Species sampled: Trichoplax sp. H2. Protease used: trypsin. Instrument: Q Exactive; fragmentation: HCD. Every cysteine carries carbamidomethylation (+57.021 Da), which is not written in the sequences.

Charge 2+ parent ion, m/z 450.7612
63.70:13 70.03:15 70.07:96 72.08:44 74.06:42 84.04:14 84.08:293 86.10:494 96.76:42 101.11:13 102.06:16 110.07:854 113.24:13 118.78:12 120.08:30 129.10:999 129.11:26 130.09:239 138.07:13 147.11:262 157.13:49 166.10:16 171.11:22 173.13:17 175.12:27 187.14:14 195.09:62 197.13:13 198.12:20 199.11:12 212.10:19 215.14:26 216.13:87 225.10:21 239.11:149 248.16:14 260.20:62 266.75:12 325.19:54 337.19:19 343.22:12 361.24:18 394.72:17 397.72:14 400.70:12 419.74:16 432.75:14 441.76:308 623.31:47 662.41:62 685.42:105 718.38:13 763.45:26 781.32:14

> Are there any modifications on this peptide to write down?
No modification to report.

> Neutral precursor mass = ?
Neutral mass: 899.508 Da; formula: (m/z − 1.00728) × 2.

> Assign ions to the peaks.
147.11 -> y1 +K, 260.20 -> y2 +L, 361.24 -> y3 +T, 662.41 -> y6 +LST, 763.45 -> y7 +T, 239.11 -> b2 +HT, 129.10 -> y1-H2O, 130.09 -> y1-NH3, 623.31 -> b6-H2O, 441.76 -> prec-H2O^2, 187.14 -> internal TL-CO, 197.13 -> internal TL-H2O, 215.14 -> internal TL, 74.06 -> immonium T, 84.08 -> immonium K-NH3, 86.10 -> immonium L/I, 101.11 -> immonium K, 110.07 -> immonium H

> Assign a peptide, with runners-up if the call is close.
HTLSTTLK (98%)

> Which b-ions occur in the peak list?
b2.